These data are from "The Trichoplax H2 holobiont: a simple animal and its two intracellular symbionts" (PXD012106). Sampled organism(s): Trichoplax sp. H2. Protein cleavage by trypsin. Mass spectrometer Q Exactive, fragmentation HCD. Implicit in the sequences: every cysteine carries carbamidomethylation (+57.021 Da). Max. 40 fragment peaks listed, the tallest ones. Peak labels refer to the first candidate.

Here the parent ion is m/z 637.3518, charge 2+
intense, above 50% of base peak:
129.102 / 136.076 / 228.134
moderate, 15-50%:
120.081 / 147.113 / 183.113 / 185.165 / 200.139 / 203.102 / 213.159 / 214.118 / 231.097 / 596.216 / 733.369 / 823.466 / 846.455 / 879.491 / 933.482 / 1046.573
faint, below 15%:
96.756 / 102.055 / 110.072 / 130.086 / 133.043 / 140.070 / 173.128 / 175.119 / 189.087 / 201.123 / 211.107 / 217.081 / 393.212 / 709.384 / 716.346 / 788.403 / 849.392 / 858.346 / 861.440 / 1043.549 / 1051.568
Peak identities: 147.113 = y1 | 733.369 = y6 | 846.455 = y7 | 933.482 = y8 | 1046.573 = y9 | 228.134 = b2 | 129.102 = y1-H2O | 130.086 = y1-NH3 | 716.346 = y6-NH3 | 211.107 = b2-NH3 | 200.139 = a2 | 102.055 = imm(E)
Matches:
1. INLSIQEDTLK (firm)
PTMs: none; Calculated monoisotopic mass: 1272.6925 Da; Error: -2.7 ppm; Explained intensity: 41%; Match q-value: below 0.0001; Protein match: phosphoglycerate mutase (2,3-diphosphoglycerate-independent) (TRIADDRAFT_32533, B3SB43); Location: 85-95; Order not shown by the fragments: I1-N2, Q6-L10